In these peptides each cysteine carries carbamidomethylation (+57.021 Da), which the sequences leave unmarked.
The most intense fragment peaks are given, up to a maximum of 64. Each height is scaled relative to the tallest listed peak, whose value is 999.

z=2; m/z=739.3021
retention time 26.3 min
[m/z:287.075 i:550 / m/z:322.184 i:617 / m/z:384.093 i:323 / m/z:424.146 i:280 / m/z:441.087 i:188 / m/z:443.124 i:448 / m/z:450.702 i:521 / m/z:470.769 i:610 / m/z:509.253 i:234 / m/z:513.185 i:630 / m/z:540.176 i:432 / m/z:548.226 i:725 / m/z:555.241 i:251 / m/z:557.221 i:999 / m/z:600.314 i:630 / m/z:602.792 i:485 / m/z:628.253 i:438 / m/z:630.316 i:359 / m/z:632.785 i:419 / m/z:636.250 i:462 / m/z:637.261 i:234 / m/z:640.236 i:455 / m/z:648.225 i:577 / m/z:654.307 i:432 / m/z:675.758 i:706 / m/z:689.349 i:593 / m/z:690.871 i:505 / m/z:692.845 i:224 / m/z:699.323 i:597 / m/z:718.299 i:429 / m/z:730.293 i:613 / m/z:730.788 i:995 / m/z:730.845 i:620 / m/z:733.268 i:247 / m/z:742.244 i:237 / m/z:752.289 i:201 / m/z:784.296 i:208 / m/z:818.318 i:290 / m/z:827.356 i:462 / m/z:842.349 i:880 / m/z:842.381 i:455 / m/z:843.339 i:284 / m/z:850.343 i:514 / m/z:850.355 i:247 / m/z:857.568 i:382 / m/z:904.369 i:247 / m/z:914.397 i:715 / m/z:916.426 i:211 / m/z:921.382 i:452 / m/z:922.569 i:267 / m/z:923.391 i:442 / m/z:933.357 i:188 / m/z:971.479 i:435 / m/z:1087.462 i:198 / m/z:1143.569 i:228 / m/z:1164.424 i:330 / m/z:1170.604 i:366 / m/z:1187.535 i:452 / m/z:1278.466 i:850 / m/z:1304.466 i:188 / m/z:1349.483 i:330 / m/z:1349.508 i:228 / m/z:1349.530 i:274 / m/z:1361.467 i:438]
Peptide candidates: {"KANY(ph)AVDAY(ph)FR": 0.99}
Mods: phosphorylation on Y4 and phosphorylation on Y9; Share of listed intensity explained: 25%; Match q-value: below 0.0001; Measured neutral mass: 1476.590 Da; Order not shown by the fragments: V6-D7, A8-R11
Fragment annotation: b(4) = 557.221, b(5) = 628.253, y(4) = 636.250, parent-18(2+) = 730.293, parent-17(2+) = 730.788, y(5)-18 = 733.268, b(7) = 842.349, y(6) = 850.355, y(7)-17 = 904.369, y(7) = 921.382, y(8) = 1164.424, y(9) = 1278.466, y(10) = 1349.508

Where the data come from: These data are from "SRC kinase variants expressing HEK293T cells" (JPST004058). Species: Homo sapiens. HEK293T cells expressing GFP-fused SRC kinase domain variants were compared with GFP-only control cells. Phosphopeptides were enriched and analysed by phosphoproteomics to study the effects of the variants. The enzyme used for digestion was trypsin.